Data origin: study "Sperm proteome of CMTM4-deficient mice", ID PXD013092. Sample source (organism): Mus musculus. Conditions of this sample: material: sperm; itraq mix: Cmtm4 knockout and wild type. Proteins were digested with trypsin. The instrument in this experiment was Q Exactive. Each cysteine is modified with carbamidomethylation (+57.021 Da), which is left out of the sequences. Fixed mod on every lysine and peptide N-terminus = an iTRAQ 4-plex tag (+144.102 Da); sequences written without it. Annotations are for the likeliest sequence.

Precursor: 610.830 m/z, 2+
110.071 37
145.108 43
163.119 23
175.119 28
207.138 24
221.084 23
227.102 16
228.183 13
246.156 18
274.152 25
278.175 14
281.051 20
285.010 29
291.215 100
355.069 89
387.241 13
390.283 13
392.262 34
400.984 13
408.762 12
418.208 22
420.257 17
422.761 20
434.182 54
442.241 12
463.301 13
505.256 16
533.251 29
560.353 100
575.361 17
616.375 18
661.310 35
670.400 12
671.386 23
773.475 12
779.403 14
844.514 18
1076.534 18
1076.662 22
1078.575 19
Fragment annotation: 145.108 -> tag ion, 246.156 -> a_1, 274.152 -> b_1, 291.215 -> y_1, 392.262 -> y_2, 434.182 -> b_2, 463.301 -> y_3, 505.256 -> a_3, 533.251 -> b_3, 560.353 -> y_4, 661.310 -> b_4, 670.400 -> y_5-H2O, 671.386 -> y_5-NH3
Matches:
1. ECVQPATK | 0.99
Monoisotopic mass: 1219.6474 Da | Intensity explained: 47% | Bond coverage: 7 of 7 | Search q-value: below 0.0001 | Organism: Mus musculus | Observed mass: 1219.645 Da